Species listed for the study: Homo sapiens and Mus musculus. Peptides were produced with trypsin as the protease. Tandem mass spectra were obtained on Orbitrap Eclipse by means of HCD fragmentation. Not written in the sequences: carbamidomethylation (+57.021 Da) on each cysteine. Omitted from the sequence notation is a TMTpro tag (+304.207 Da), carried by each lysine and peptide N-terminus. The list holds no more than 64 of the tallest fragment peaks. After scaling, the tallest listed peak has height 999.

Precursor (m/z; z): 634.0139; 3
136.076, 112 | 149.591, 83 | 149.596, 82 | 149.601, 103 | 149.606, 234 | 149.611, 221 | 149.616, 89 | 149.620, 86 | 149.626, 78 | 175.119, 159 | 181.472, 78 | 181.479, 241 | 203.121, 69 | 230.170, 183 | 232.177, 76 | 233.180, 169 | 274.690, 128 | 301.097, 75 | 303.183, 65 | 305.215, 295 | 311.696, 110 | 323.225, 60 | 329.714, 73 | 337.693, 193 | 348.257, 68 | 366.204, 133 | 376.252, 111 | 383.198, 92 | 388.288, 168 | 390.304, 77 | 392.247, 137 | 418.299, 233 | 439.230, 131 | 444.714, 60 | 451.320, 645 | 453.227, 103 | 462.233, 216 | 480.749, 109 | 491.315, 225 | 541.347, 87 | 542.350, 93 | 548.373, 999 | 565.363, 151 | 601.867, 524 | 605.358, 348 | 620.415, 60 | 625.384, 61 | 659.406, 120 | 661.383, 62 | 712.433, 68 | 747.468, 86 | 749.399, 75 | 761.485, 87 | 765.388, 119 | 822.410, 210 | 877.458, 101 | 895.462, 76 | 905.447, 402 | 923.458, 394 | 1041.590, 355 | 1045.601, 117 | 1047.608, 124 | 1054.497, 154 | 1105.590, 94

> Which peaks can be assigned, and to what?
ion	m/z
y2²⁺	274.690
intact tag	305.215
b1	392.247
y1	451.320
b2	491.315
y2	548.373
b3	605.358
y3-NH3	659.406
y4	747.468
b4	765.388
b5	822.410
a6	895.462
b6-H2O	905.447
b6	923.458
b7	1054.497

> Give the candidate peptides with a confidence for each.
SVNCGTMVAQPK
ID confidence: 0.99